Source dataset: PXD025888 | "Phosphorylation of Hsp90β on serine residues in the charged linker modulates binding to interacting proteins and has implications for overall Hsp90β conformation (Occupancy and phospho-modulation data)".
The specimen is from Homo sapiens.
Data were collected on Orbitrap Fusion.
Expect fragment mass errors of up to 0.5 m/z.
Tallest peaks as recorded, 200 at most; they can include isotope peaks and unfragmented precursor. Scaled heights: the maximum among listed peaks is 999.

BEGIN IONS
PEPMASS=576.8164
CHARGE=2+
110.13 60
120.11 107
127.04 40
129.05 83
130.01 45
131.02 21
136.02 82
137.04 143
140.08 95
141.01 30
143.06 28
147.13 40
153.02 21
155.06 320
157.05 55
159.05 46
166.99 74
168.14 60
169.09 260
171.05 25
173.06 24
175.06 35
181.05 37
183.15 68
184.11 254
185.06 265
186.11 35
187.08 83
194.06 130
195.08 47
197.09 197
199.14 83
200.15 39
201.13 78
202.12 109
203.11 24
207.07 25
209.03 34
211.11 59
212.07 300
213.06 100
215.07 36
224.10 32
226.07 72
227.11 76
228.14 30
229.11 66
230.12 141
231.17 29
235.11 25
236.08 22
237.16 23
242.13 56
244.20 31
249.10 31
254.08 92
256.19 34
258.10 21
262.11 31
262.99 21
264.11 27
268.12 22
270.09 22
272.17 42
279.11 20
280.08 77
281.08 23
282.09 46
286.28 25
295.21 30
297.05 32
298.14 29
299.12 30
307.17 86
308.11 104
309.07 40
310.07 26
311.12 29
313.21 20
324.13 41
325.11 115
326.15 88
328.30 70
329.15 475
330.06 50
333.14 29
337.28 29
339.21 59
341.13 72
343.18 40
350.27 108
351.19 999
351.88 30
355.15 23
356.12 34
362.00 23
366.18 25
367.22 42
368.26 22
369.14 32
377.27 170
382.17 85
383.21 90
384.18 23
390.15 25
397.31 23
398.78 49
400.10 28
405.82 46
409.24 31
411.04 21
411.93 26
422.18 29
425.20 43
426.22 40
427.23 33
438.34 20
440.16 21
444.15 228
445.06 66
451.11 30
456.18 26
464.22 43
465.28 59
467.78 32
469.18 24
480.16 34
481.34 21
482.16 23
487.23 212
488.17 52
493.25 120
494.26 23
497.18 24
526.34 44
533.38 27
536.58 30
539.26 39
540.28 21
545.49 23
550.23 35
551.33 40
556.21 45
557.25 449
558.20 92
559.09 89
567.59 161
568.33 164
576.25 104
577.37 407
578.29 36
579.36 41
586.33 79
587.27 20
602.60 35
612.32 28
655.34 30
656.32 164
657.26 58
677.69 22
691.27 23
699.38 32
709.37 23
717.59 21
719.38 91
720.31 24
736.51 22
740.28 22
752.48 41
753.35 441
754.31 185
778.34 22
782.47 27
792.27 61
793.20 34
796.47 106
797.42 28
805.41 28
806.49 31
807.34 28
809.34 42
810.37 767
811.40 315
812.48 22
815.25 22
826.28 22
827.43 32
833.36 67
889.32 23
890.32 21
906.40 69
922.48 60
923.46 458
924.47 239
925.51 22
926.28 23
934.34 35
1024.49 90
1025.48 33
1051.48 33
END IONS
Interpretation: QTLGPVLDSGR(+10.01) (secure)
Chemical formula: C42[13C]6H83N11[15N]4O17
Calculated mass: 1151.6174 Da
Error: +0.7 ppm
Intensity explained: 36%
Bonds covered: 10 of 10
Measured neutral mass: 1151.618 Da
Order not shown by the fragments: none
Ions assigned: {"810.37": "y(8)", "329.15": "y(3)", "923.46": "y(9)", "557.25": "y(5)", "753.35": "y(7)", "811.40": "y(8) M+1", "212.07": "b(2)-H2O", "185.06": "y(1)", "924.47": "y(9) M+1", "444.15": "y(4)", "754.31": "y(7) M+1", "377.27": "y(7)^2", "656.32": "y(6)", "230.12": "b(2)", "325.11": "b(3)-H2O", "202.12": "a(2)", "558.20": "y(5) M+1", "1024.49": "y(10)", "383.21": "b(4)-NH3", "382.17": "b(4)-H2O", "445.06": "y(4) M+1", "657.26": "y(6) M+1", "242.13": "y(2)", "343.18": "b(3)", "539.26": "y(5)-H2O", "480.16": "b(5)-NH3", "1025.48": "y(10) M+1", "497.18": "b(5)", "384.18": "b(4)-NH3 M+1", "709.37": "b(7)"}